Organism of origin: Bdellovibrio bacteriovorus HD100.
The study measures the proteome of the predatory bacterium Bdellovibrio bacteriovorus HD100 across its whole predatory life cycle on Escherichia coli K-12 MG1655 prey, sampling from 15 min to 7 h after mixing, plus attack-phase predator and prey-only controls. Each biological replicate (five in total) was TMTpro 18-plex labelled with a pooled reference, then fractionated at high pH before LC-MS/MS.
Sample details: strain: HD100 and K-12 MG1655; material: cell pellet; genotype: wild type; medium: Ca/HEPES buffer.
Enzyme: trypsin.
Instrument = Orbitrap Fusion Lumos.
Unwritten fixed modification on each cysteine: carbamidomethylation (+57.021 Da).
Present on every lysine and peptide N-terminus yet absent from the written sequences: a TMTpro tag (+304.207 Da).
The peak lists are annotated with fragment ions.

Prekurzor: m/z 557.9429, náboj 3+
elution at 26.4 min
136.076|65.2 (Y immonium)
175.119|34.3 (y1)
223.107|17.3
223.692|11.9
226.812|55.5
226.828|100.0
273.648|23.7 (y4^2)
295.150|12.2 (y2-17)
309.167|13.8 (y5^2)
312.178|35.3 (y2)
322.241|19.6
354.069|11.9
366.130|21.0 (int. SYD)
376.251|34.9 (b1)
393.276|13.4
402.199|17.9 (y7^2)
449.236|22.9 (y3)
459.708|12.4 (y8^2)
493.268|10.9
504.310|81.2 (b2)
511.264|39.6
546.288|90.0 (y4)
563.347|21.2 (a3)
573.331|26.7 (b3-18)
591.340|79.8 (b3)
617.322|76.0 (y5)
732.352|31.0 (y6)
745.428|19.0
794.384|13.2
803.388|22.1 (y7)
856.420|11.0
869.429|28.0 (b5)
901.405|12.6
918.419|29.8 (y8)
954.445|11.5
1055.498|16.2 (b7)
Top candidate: AQSYDADAPHHR
Confidence: secure, 99%
Matched intensity: 70%; Backbone bonds with an ion: 11 of 11; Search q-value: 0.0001; Organism: Bdellovibrio bacteriovorus; Observed mass: 1670.807 Da; Stretches of unproven order: none